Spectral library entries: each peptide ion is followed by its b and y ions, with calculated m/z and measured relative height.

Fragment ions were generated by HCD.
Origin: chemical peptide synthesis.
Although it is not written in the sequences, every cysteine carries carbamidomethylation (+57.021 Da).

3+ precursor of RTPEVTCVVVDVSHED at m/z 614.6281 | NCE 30
- mass = 292.164, RelativeIntensity = 12, annotation = b5++
- mass = 342.687, RelativeIntensity = 12, annotation = b6++
- mass = 400.146, RelativeIntensity = 37, annotation = y3+
- mass = 422.703, RelativeIntensity = 10, annotation = b7++
- mass = 472.237, RelativeIntensity = 21, annotation = b8++
- mass = 484.251, RelativeIntensity = 28, annotation = b4+
- mass = 487.178, RelativeIntensity = 28, annotation = y4+
- mass = 521.771, RelativeIntensity = 21, annotation = b9++
- mass = 583.320, RelativeIntensity = 39, annotation = b5+
- mass = 586.247, RelativeIntensity = 28, annotation = y5+
- mass = 684.367, RelativeIntensity = 24, annotation = b6+
- mass = 701.274, RelativeIntensity = 88, annotation = y6+
- mass = 800.342, RelativeIntensity = 100, annotation = y7+
- mass = 844.398, RelativeIntensity = 60, annotation = b7+
- mass = 899.411, RelativeIntensity = 71, annotation = y8+
- mass = 943.467, RelativeIntensity = 81, annotation = b8+
- mass = 998.479, RelativeIntensity = 18, annotation = y9+
- mass = 1042.535, RelativeIntensity = 26, annotation = b9+

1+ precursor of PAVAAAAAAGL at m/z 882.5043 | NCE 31
- mass = 169.097, RelativeIntensity = 25, annotation = b2+
- mass = 189.123, RelativeIntensity = 2, annotation = y2+
- mass = 260.160, RelativeIntensity = 2, annotation = y3+
- mass = 268.166, RelativeIntensity = 54, annotation = b3+
- mass = 331.198, RelativeIntensity = 2, annotation = y4+
- mass = 339.203, RelativeIntensity = 65, annotation = b4+
- mass = 402.235, RelativeIntensity = 1, annotation = y5+
- mass = 410.240, RelativeIntensity = 77, annotation = b5+
- mass = 473.272, RelativeIntensity = 3, annotation = y6+
- mass = 481.277, RelativeIntensity = 100, annotation = b6+
- mass = 544.309, RelativeIntensity = 2, annotation = y7+
- mass = 552.314, RelativeIntensity = 93, annotation = b7+
- mass = 615.346, RelativeIntensity = 1, annotation = y8+
- mass = 623.351, RelativeIntensity = 71, annotation = b8+
- mass = 694.388, RelativeIntensity = 20, annotation = b9+
- mass = 751.410, RelativeIntensity = 7, annotation = b10+

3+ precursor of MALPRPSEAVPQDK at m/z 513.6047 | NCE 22
- mass = 147.113, RelativeIntensity = 1, annotation = y1+
- mass = 203.085, RelativeIntensity = 29, annotation = b2+
- mass = 244.129, RelativeIntensity = 2, annotation = y4++
- mass = 316.169, RelativeIntensity = 12, annotation = b3+
- mass = 477.247, RelativeIntensity = 3, annotation = b9++
- mass = 487.251, RelativeIntensity = 13, annotation = y4+
- mass = 563.796, RelativeIntensity = 1, annotation = y10++
- mass = 612.323, RelativeIntensity = 100, annotation = y11++
- mass = 668.865, RelativeIntensity = 55, annotation = y12++
- mass = 704.383, RelativeIntensity = 53, annotation = y13++
- mass = 953.487, RelativeIntensity = 3, annotation = b9+

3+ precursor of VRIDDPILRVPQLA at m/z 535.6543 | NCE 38
- mass = 203.139, RelativeIntensity = 14, annotation = y2+
- mass = 256.177, RelativeIntensity = 3, annotation = b2+
- mass = 300.161, RelativeIntensity = 3, annotation = b5++
- mass = 348.687, RelativeIntensity = 5, annotation = b6++
- mass = 369.261, RelativeIntensity = 4, annotation = b3+
- mass = 428.250, RelativeIntensity = 3, annotation = y4+
- mass = 484.288, RelativeIntensity = 16, annotation = b4+
- mass = 527.319, RelativeIntensity = 5, annotation = y5+
- mass = 539.822, RelativeIntensity = 29, annotation = b9++
- mass = 589.356, RelativeIntensity = 25, annotation = b10++
- mass = 599.315, RelativeIntensity = 100, annotation = b5+
- mass = 637.883, RelativeIntensity = 5, annotation = b11++
- mass = 683.420, RelativeIntensity = 3, annotation = y6+
- mass = 696.367, RelativeIntensity = 26, annotation = b6+
- mass = 701.912, RelativeIntensity = 61, annotation = b12++
- mass = 758.454, RelativeIntensity = 4, annotation = b13++
- mass = 796.504, RelativeIntensity = 18, annotation = y7+
- mass = 809.452, RelativeIntensity = 9, annotation = b7+

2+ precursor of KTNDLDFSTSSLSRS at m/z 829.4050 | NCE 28
- mass = 230.150, RelativeIntensity = 13, annotation = b2+
- mass = 262.151, RelativeIntensity = 5, annotation = y2+
- mass = 344.193, RelativeIntensity = 8, annotation = b3+
- mass = 349.183, RelativeIntensity = 13, annotation = y3+
- mass = 459.220, RelativeIntensity = 40, annotation = b4+
- mass = 462.267, RelativeIntensity = 9, annotation = y4+
- mass = 549.299, RelativeIntensity = 12, annotation = y5+
- mass = 572.304, RelativeIntensity = 23, annotation = b5+
- mass = 636.331, RelativeIntensity = 17, annotation = y6+
- mass = 687.331, RelativeIntensity = 45, annotation = b6+
- mass = 737.379, RelativeIntensity = 28, annotation = y7+
- mass = 765.358, RelativeIntensity = 6, annotation = y14++
- mass = 776.884, RelativeIntensity = 24, annotation = b14++
- mass = 824.411, RelativeIntensity = 67, annotation = y8+
- mass = 834.399, RelativeIntensity = 11, annotation = b7+
- mass = 921.431, RelativeIntensity = 6, annotation = b8+
- mass = 971.479, RelativeIntensity = 100, annotation = y9+
- mass = 1022.479, RelativeIntensity = 6, annotation = b9+
- mass = 1086.506, RelativeIntensity = 99, annotation = y10+
- mass = 1199.590, RelativeIntensity = 50, annotation = y11+
- mass = 1314.617, RelativeIntensity = 15, annotation = y12+
- mass = 1428.660, RelativeIntensity = 26, annotation = y13+
- mass = 1529.708, RelativeIntensity = 21, annotation = y14+

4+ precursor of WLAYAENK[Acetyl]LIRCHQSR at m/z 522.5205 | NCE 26
- mass = 300.171, RelativeIntensity = 14, annotation = b2+
- mass = 371.208, RelativeIntensity = 3, annotation = b3+
- mass = 422.204, RelativeIntensity = 7, annotation = y6++
- mass = 451.910, RelativeIntensity = 5, annotation = y10+++
- mass = 478.746, RelativeIntensity = 12, annotation = y7++
- mass = 494.925, RelativeIntensity = 3, annotation = y11+++
- mass = 518.604, RelativeIntensity = 16, annotation = y12+++
- mass = 535.288, RelativeIntensity = 17, annotation = y8++
- mass = 572.958, RelativeIntensity = 42, annotation = y13+++
- mass = 596.637, RelativeIntensity = 60, annotation = y14+++
- mass = 620.341, RelativeIntensity = 10, annotation = y9++
- mass = 634.332, RelativeIntensity = 18, annotation = y15+++
- mass = 677.362, RelativeIntensity = 26, annotation = y10++
- mass = 734.351, RelativeIntensity = 1, annotation = b6+
- mass = 741.883, RelativeIntensity = 33, annotation = y11++
- mass = 777.402, RelativeIntensity = 100, annotation = y12++
- mass = 858.934, RelativeIntensity = 25, annotation = y13++
- mass = 894.452, RelativeIntensity = 6, annotation = y14++

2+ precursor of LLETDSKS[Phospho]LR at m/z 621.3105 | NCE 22
- mass = 175.119, RelativeIntensity = 22, annotation = y1+
- mass = 227.175, RelativeIntensity = 73, annotation = b2+
- mass = 288.203, RelativeIntensity = 59, annotation = y2+
- mass = 356.218, RelativeIntensity = 28, annotation = b3+
- mass = 443.705, RelativeIntensity = 16, annotation = y7++
- mass = 455.201, RelativeIntensity = 13, annotation = y3+
- mass = 457.266, RelativeIntensity = 8, annotation = b4+
- mass = 508.226, RelativeIntensity = 100, annotation = y8++
- mass = 564.768, RelativeIntensity = 56, annotation = y9++
- mass = 583.296, RelativeIntensity = 7, annotation = y4+
- mass = 670.328, RelativeIntensity = 25, annotation = y5+
- mass = 785.355, RelativeIntensity = 25, annotation = y6+
- mass = 787.420, RelativeIntensity = 11, annotation = b7+
- mass = 886.403, RelativeIntensity = 64, annotation = y7+
- mass = 954.418, RelativeIntensity = 16, annotation = b8+
- mass = 1015.446, RelativeIntensity = 56, annotation = y8+

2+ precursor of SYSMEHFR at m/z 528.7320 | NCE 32
- mass = 175.119, RelativeIntensity = 26, annotation = y1+
- mass = 251.103, RelativeIntensity = 22, annotation = b2+
- mass = 322.187, RelativeIntensity = 10, annotation = y2+
- mass = 338.135, RelativeIntensity = 9, annotation = b3+
- mass = 360.168, RelativeIntensity = 6, annotation = y5++
- mass = 403.684, RelativeIntensity = 22, annotation = y6++
- mass = 459.246, RelativeIntensity = 22, annotation = y3+
- mass = 485.216, RelativeIntensity = 13, annotation = y7++
- mass = 588.289, RelativeIntensity = 25, annotation = y4+
- mass = 719.329, RelativeIntensity = 27, annotation = y5+
- mass = 806.361, RelativeIntensity = 100, annotation = y6+
- mass = 969.425, RelativeIntensity = 3, annotation = y7+

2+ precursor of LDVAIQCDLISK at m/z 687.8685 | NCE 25
- mass = 147.113, RelativeIntensity = 5, annotation = y1+
- mass = 229.118, RelativeIntensity = 28, annotation = b2+
- mass = 234.145, RelativeIntensity = 31, annotation = y2+
- mass = 328.187, RelativeIntensity = 47, annotation = b3+
- mass = 347.229, RelativeIntensity = 11, annotation = y3+
- mass = 399.224, RelativeIntensity = 64, annotation = b4+
- mass = 432.218, RelativeIntensity = 3, annotation = y7++
- mass = 460.313, RelativeIntensity = 4, annotation = y4+
- mass = 488.760, RelativeIntensity = 8, annotation = y8++
- mass = 512.308, RelativeIntensity = 24, annotation = b5+
- mass = 524.279, RelativeIntensity = 5, annotation = y9++
- mass = 573.813, RelativeIntensity = 28, annotation = y10++
- mass = 575.340, RelativeIntensity = 7, annotation = y5+
- mass = 631.326, RelativeIntensity = 1, annotation = y11++
- mass = 640.366, RelativeIntensity = 7, annotation = b6+
- mass = 735.371, RelativeIntensity = 35, annotation = y6+
- mass = 800.397, RelativeIntensity = 2, annotation = b7+
- mass = 863.429, RelativeIntensity = 100, annotation = y7+
- mass = 915.424, RelativeIntensity = 2, annotation = b8+
- mass = 976.513, RelativeIntensity = 73, annotation = y8+
- mass = 1028.508, RelativeIntensity = 7, annotation = b9+
- mass = 1047.550, RelativeIntensity = 67, annotation = y9+
- mass = 1141.592, RelativeIntensity = 6, annotation = b10+
- mass = 1146.619, RelativeIntensity = 13, annotation = y10+
- mass = 1261.646, RelativeIntensity = 6, annotation = y11+

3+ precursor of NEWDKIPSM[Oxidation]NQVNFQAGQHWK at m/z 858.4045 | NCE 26
- mass = 244.093, RelativeIntensity = 38, annotation = b2+
- mass = 333.192, RelativeIntensity = 15, annotation = y2+
- mass = 430.172, RelativeIntensity = 15, annotation = b3+
- mass = 545.199, RelativeIntensity = 15, annotation = b4+
- mass = 655.331, RelativeIntensity = 15, annotation = y5+
- mass = 673.294, RelativeIntensity = 23, annotation = b5+
- mass = 680.304, RelativeIntensity = 23, annotation = b11++
- mass = 726.368, RelativeIntensity = 23, annotation = y6+
- mass = 786.378, RelativeIntensity = 85, annotation = b6+
- mass = 854.427, RelativeIntensity = 23, annotation = y7+
- mass = 894.418, RelativeIntensity = 100, annotation = y15++
- mass = 950.960, RelativeIntensity = 15, annotation = y16++
- mass = 1001.495, RelativeIntensity = 31, annotation = y8+
- mass = 1072.521, RelativeIntensity = 15, annotation = y18++
- mass = 1115.538, RelativeIntensity = 54, annotation = y9+
- mass = 1165.560, RelativeIntensity = 15, annotation = y19++
- mass = 1214.607, RelativeIntensity = 23, annotation = y10+